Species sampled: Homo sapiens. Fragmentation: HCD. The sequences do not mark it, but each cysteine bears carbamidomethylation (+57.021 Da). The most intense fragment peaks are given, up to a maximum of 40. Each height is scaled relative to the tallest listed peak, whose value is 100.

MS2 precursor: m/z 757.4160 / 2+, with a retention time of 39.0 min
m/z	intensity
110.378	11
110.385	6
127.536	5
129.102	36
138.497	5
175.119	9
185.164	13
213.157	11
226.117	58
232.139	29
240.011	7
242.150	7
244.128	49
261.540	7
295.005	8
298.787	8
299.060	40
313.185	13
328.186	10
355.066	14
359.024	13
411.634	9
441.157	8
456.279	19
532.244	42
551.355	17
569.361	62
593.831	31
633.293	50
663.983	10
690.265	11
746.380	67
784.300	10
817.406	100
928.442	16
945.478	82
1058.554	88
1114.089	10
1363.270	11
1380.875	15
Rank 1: LVDKLQALTGNEGR, 0.99
Modifications: none
Formula: C64H112N20O22
Monoisotopic mass: 1512.8260 Da
Precursor error: -5.6 ppm
Bond coverage: 10 of 13
Source protein: Anamorsin (CIAPIN1, Q6FI81)
Protein's organism: Homo sapiens
Measured neutral mass: 1512.817 Da
Residues whose order the peaks leave open: L1-V2, G10-E12
Fragment assignments:
  817.406 y8
  1058.554 y10
  945.478 y9
  746.380 y7
  569.361 b5
  633.293 y6
  244.128 int. DK
  532.244 y5
  593.831 y11²⁺
  232.139 y2
  456.279 b4
  551.355 b5-H2O
  928.442 y9-NH3
  185.164 a2
  313.185 int. LQA
  213.157 b2
  328.186 b3
  175.119 y1
  242.150 int. LQ